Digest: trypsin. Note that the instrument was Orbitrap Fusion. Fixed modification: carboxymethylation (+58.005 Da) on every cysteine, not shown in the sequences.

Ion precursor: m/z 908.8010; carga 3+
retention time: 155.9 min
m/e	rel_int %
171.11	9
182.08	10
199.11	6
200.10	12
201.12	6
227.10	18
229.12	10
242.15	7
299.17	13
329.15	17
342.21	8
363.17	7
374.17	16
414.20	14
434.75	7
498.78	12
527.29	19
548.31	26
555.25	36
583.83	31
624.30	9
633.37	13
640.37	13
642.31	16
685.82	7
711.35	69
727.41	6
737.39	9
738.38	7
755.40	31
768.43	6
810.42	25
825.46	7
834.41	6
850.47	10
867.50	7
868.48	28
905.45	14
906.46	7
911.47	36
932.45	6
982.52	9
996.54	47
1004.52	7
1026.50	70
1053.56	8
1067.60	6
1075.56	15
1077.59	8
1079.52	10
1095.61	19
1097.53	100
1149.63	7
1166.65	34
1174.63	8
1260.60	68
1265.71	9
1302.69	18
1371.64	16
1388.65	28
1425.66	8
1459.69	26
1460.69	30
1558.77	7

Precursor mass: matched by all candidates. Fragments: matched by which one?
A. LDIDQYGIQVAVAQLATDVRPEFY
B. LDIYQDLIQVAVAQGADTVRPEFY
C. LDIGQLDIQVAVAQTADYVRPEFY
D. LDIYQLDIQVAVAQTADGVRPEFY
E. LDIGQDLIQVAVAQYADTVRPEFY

Candidate E.

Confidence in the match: 99%
What each peak is: int(IG) (171.11) | y_1+ (182.08) | int(PE-CO) (199.11) | int(AQ) (200.10) | a_2+ (201.12) | int(PE) (227.10) | b_2+ (229.12) | int(IQ) (242.15) | int(IGQ) (299.17) | y_2+ (329.15) | b_3+ (342.21) | int(AQY) (363.17) | int(PEF) (374.17) | int(DIGQ) (414.20) | b_5+ (527.29) | y_4+ (555.25) | b_6-H2O+ (624.30) | b_6+ (642.31) | y_11-H2O++ (685.82) | y_5+ (711.35) | a_7+ (727.41) | b_7-H2O+ (737.39) | b_7-NH3+ (738.38) | b_7+ (755.40) | y_6+ (810.42) | b_8-H2O+ (850.47) | b_8+ (868.48) | y_7+ (911.47) | b_9+ (996.54) | y_8+ (1026.50) | y_9-H2O+ (1079.52) | b_10+ (1095.61) | y_9+ (1097.53) | b_11-NH3+ (1149.63) | b_11+ (1166.65) | y_10+ (1260.60) | y_11-NH3+ (1371.64) | y_11+ (1388.65) | y_12+ (1459.69) | y_12+ isotope (1460.69) | y_13+ (1558.77)